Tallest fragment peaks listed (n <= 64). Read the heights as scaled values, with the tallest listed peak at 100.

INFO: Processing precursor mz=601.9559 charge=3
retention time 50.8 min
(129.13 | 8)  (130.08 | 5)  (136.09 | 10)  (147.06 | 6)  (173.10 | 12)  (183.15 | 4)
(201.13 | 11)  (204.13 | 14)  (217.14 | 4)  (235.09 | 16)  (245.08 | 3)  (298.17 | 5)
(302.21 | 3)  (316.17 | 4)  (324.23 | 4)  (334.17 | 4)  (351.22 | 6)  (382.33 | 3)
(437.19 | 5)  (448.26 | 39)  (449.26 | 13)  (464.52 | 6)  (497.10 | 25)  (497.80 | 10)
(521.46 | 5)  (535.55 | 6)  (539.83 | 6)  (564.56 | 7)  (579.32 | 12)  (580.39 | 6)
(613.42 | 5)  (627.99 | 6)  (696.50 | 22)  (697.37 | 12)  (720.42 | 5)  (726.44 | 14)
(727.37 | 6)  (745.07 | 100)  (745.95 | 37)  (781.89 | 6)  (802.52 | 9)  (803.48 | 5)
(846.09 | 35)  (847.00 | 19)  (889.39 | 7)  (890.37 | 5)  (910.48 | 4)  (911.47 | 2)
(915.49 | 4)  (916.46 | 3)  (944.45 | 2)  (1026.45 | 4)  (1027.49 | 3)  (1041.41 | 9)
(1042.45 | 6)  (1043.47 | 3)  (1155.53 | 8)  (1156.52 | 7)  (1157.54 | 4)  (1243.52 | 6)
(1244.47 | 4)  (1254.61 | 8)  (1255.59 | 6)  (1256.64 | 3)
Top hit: ISDPHVEHYFMPFGK
Posterior probability: 99%
Molecular formula: C85H118N20O22S; Mass error: +0.5 ppm; Share of listed intensity explained: 67%; Cleavages seen: 14 of 14; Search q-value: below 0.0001; Order not shown by the fragments: none
Fragment matches: 147.06 = y1; 204.13 = y2; 351.22 = y3; 448.26 = y4; 579.32 = y5; 726.44 = y6; 889.39 = y7; 1026.45 = y8; 1155.53 = y9; 1254.61 = y10; 627.99 = y10++; 696.50 = y11++; 745.07 = y12++; 497.10 = y12+++; 802.52 = y13++; 846.09 = y14++; 201.13 = b2; 316.17 = b3; 915.49 = b8; 539.83 = b9++; 613.42 = b10++; 129.13 = y1-H2O; 334.17 = y3-NH3; 183.15 = b2-H2O; 298.17 = b3-H2O; 173.10 = a2; 136.09 = imm Y; 449.26 = y4 isotope; 580.39 = y5 isotope; 890.37 = y7 isotope; 916.46 = b8 isotope; 1027.49 = y8 isotope; 1156.52 = y9 isotope; 1255.59 = y10 isotope

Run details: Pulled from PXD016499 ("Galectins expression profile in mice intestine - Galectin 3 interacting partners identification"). The biological material was derived from Mus musculus. Conditions of this sample: strain: C57BL/6; material: jejunum enterocytes. The peptides result from digestion with trypsin. Fragmentation: HCD. Fragment masses are of low resolution, good to about 0.5 m/z.